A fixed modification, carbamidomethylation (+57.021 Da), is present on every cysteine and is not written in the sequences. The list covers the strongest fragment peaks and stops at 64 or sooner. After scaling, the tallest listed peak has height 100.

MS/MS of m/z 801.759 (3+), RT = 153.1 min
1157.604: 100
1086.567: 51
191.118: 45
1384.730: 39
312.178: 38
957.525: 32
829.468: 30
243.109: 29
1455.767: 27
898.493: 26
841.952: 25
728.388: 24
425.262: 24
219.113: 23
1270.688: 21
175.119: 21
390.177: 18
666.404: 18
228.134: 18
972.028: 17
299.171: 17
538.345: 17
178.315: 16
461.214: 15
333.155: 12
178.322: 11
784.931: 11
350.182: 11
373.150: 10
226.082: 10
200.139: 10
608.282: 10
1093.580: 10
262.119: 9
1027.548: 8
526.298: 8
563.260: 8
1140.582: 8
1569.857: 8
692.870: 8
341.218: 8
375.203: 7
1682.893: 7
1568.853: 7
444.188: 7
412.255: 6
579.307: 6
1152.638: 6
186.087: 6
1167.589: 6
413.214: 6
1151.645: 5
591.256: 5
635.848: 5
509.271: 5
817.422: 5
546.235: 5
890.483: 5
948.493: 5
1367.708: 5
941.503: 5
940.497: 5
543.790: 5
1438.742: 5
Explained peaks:
  175.12 y1
  312.18 y2
  425.26 y3
  538.35 y4
  666.40 y5
  829.47 y6
  957.53 y7
  1086.57 y8
  543.79 y8^2
  1157.60 y9
  579.31 y9^2
  1270.69 y10
  635.85 y10^2
  1384.73 y11
  692.87 y11^2
  1455.77 y12
  728.39 y12^2
  1568.85 y13
  784.93 y13^2
  1682.89 y14
  841.95 y14^2
  898.49 y15^2
  972.03 y16^2
  219.11 b2
  333.16 b3
  461.21 b4
  608.28 b5
  948.49 b8
  940.50 y7-NH3
  1140.58 y9-NH3
  1367.71 y11-NH3
  1438.74 y12-NH3
  1027.55 y17-NH3^2
  444.19 b4-NH3
  591.26 b5-NH3
  191.12 a2
  186.09 internal AN
  200.14 internal LN-CO
  228.13 internal LN
  243.11 internal NQ
  262.12 internal FN
  299.17 internal NLA
  341.22 internal LNL
  375.20 internal FLN
  390.18 internal FNQ
  412.26 internal LNLA
  413.21 internal NLAN
  941.50 y7-NH3 M+1
  1569.86 y13 M+1
Plausible peptides:
1. AFNQFLNLANIAEQYQLIHR - very high
Mods: none
Formula: C110H167N31O30
Calculated mass: 2402.2495 Da
Share of listed intensity explained: 88%
Cleavages seen: 18 of 19
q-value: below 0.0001
Order not shown by the fragments: A1-F2

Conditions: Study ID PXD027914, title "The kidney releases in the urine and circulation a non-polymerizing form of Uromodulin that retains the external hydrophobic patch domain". Sample conditions: organism: Homo sapiens; method: Orbitrap Fusion Lumos, trypsin digest, EThcD. Enzymatic digestion was performed using trypsin. The fragments were produced by HCD.